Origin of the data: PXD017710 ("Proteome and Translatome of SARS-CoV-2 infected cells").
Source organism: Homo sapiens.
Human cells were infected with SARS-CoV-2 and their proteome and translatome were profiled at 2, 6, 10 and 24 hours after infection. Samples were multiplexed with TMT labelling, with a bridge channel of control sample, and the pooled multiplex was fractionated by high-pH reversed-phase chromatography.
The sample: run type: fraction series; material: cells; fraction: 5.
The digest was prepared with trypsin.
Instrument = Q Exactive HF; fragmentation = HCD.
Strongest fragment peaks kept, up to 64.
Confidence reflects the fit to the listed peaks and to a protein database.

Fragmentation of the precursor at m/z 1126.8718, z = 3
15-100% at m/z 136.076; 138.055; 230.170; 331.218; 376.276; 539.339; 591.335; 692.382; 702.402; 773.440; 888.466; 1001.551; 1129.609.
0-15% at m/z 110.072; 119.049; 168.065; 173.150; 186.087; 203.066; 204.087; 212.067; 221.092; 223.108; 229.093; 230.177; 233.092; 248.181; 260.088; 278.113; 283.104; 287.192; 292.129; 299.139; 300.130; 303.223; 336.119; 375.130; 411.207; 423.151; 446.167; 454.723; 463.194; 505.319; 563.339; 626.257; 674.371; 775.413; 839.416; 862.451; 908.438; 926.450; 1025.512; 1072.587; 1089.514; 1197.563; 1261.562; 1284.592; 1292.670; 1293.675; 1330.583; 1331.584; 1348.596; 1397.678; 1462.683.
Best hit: [TMT6plex]-TPYTM[Oxidation]SYGDSLYYNNAYGALDAYYK[TMT6plex], probability 99%
Modified residues: a TMT 6/10/11-plex tag on the N-terminus, oxidation on M5 and a TMT 6/10/11-plex tag on K25 | Calculated monoisotopic mass: 3377.5844 Da | Backbone bonds with an ion: 17 of 24 | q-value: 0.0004 | Protein: RNA-binding protein 4 (RBM4, Q9BWF3) | Protein positions: 199-223 | Taxon: Homo sapiens | Measured neutral mass: 3377.594 Da | Stretches of unproven order: P2-Y3, G8-D9, L11-A16
Matched peaks: 136.076 -> immonium Y, 230.170 -> whole tag, 539.339 -> y2, 376.276 -> y1, 773.440 -> y4, 702.402 -> y3, 331.218 -> b1, 591.335 -> b3, 888.466 -> y5, 1129.609 -> y8, 692.382 -> b4, 1001.551 -> y6, 839.416 -> b5, 926.450 -> b6, 908.438 -> b6-H2O, 303.223 -> a1, 300.130 -> internal-NNA, 1197.563 -> b9-CH4SO, 221.092 -> internal-YG, 292.129 -> internal-AYG, 278.113 -> internal-YN, 229.093 -> internal-NN, 1293.675 -> y9 iso1, 563.339 -> a3, 1089.514 -> b7, 775.413 -> b5-CH4SO, 1292.670 -> y9, 1284.592 -> b10-CH4SO, 674.371 -> b4-H2O, 260.088 -> internal-GDS, 1072.587 -> y7, 1331.584 -> b10-H2O iso1, 1348.596 -> b10, 463.194 -> internal-YNNA, 186.087 -> internal-NA, 862.451 -> b6-CH4SO, 336.119 -> internal-YGD, 423.151 -> internal-SYGD, 1330.583 -> b10-H2O, 1261.562 -> b9, 1025.512 -> b7-CH4SO, 1397.678 -> b11-CH4SO, 203.066 -> internal-DS